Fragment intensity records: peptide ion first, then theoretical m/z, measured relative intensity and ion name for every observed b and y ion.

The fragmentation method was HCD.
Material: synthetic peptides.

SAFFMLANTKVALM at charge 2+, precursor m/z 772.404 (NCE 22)
150.058	31	y1
159.076	3	b2
263.142	89	y2
306.145	32	b3
334.180	14	y3
433.248	7	y4
453.213	24	b4
546.301	3	y10²⁺
556.284	20	b10²⁺
561.343	12	y5
584.254	29	b5
605.818	37	b11²⁺
619.835	6	y11²⁺
641.337	74	b12²⁺
662.391	14	y6
693.370	8	y12²⁺
697.338	34	b6
697.879	42	b13²⁺
768.375	20	b7
776.433	36	y7
847.471	58	y8
882.418	5	b8
960.555	41	y9
983.466	11	b9
1091.595	26	y10
1111.560	16	b10
1210.629	35	b11
1238.664	11	y11
1281.666	100	b12
1394.750	17	b13

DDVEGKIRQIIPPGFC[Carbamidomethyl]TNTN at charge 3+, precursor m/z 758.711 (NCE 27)
133.061	18	y1
231.061	7	b2
234.108	11	y2
330.130	13	b3
348.151	3	y3
457.241	3	b8²⁺
459.172	6	b4
521.270	7	b9²⁺
577.812	36	b10²⁺
634.354	100	b11²⁺
682.880	13	b12²⁺
731.407	5	b13²⁺
759.917	18	b14²⁺
833.452	30	b15²⁺
913.474	19	b8
963.991	15	b17²⁺
1007.425	39	y9
1021.012	14	b18²⁺
1071.536	4	b19²⁺
1154.616	4	b10
1267.700	22	b11

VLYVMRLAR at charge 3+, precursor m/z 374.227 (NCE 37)
175.119	95	y1
213.160	11	b2
246.156	14	y2
258.174	6	y4²⁺
323.694	15	y5²⁺
359.240	32	y3
373.229	30	y6²⁺
376.223	3	b3
454.760	100	y7²⁺
511.302	44	y8²⁺
646.382	8	y5
745.450	5	y6

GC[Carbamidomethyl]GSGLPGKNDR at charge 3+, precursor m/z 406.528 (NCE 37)
175.119	31	y1
218.059	8	b2
266.646	1	y4²⁺
290.146	3	y2
295.156	3	y5²⁺
343.683	50	y6²⁺
362.113	1	b4
400.225	1	y7²⁺
404.189	15	y3
472.251	1	y9²⁺
532.284	9	y4
589.305	45	y5
686.358	100	y6
856.464	3	y8

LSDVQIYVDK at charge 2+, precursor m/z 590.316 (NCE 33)
147.113	19	y1
201.123	35	b2
262.140	61	y2
316.150	60	b3
361.208	46	y3
383.211	1	y6²⁺
415.219	9	b4
432.745	1	y7²⁺
524.271	100	y4
543.277	27	b5
637.356	56	y5
656.361	3	b6
765.414	47	y6
864.483	30	y7
979.509	50	y8
1066.542	62	y9

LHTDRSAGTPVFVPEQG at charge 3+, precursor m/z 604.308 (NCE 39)
204.098	83	y2
251.150	96	b2
333.140	7	y3
352.198	7	b3
391.201	3	b7²⁺
419.712	9	b8²⁺
430.193	77	y4
467.225	3	b4
470.236	100	b9²⁺
518.762	90	b10²⁺
529.262	3	y5
568.296	83	b11²⁺
623.326	6	b5
641.831	14	b12²⁺
781.395	7	b7
838.417	13	b8
939.464	75	b9
1036.517	3	b10
1135.585	68	b11
1282.654	22	b12
1381.722	3	b13